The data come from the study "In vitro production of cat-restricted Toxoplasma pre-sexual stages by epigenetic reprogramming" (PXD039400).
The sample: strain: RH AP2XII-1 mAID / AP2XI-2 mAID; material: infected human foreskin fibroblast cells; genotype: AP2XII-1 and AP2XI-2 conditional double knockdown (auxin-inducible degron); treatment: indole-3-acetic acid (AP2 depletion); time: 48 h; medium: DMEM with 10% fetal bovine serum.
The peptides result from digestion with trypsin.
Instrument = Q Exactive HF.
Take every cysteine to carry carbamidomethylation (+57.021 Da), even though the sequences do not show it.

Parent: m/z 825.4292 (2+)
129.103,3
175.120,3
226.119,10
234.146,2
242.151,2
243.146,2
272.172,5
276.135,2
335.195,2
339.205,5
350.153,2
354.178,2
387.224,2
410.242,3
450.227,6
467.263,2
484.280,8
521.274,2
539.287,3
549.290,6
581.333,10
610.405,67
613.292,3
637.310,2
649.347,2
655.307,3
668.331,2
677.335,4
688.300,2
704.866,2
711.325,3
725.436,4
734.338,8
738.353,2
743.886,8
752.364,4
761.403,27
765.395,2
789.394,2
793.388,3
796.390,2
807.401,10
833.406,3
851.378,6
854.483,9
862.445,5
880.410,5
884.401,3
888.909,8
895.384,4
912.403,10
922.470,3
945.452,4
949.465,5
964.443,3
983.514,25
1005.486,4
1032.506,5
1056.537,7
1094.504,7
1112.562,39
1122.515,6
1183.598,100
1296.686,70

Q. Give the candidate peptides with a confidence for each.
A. GAPQLAEEEDPLKPR
Conf.: near certain, 99%

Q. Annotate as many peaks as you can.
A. y1 at 175.120, b3 at 226.119, internal QL at 242.151, y2 at 272.172, internal PQL at 339.205, b4 at 354.178, internal APQL at 410.242, b5 at 467.263, b6-NH3 at 521.274, internal PQLAE at 539.287, y5 at 610.405, internal PQLAEE at 668.331, y6 at 725.436, y13^2 at 761.403, b8 at 796.390, y7 at 854.483, y8 at 983.514, y9 at 1112.562, y10 at 1183.598, y11 at 1296.686

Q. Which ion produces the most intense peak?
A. m/z: 1183.598 | Ion: y10 | Description: the last 10 residues (AEEEDPLKPR), charge 1+

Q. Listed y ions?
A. y1, y2, y5, y6, y7, y8, y9, y10, y11 and y13.

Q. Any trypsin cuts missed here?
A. Missed cleavages: none.